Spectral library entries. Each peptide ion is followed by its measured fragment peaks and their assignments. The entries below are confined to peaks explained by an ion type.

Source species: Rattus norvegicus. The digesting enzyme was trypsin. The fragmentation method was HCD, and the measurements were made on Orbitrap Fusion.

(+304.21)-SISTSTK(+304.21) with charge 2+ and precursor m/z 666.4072
• mz 392.247, rel 100, ann b(1)
• mz 505.332, rel 44, ann b(2)
• mz 305.215, rel 43, ann tag ion
• mz 451.321, rel 36, ann y(1)
• mz 552.369, rel 29, ann y(2)
• mz 592.363, rel 28, ann b(3)
• mz 693.410, rel 28, ann b(4)
• mz 639.400, rel 27, ann y(3)
• mz 827.477, rel 27, ann y(5)
• mz 477.337, rel 13, ann a(2)
• mz 740.449, rel 12, ann y(4)
• mz 364.253, rel 8, ann a(1)
• mz 574.352, rel 7, ann b(3)-H2O
• mz 762.430, rel 7, ann b(5)-H2O
• mz 940.566, rel 6, ann y(6)
Estimated probability: 0.99

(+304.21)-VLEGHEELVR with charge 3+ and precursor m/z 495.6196
• mz 404.284, rel 100, ann b(1)
• mz 175.119, rel 59, ann y(1)
• mz 645.358, rel 56, ann y(5)
• mz 305.215, rel 47, ann tag ion
• mz 517.368, rel 41, ann b(2)
• mz 516.315, rel 41, ann y(4)
• mz 376.289, rel 40, ann a(1)
• mz 703.433, rel 28, ann b(4)
• mz 839.437, rel 22, ann y(7)
• mz 387.272, rel 17, ann y(3)
• mz 646.411, rel 16, ann b(3)
• mz 257.161, rel 15, ann y(2)-NH3
• mz 420.750, rel 14, ann b(5)²⁺
• mz 391.712, rel 8, ann y(6)²⁺
• mz 498.306, rel 8, ann y(4)-H2O
• mz 158.093, rel 8, ann y(1)-NH3
• mz 968.482, rel 8, ann y(8)
• mz 306.120, rel 7, ann int(EGH-H2O)
• mz 274.188, rel 6, ann y(2)
• mz 782.414, rel 6, ann y(6)
• mz 485.270, rel 6, ann b(6)²⁺
• mz 453.173, rel 6, ann int(EGHE)
• mz 549.792, rel 6, ann b(7)²⁺
• mz 324.130, rel 5, ann int(EGH)
• mz 1081.567, rel 5, ann y(9)
• mz 950.468, rel 4, ann y(8)-H2O
Estimated probability: 0.99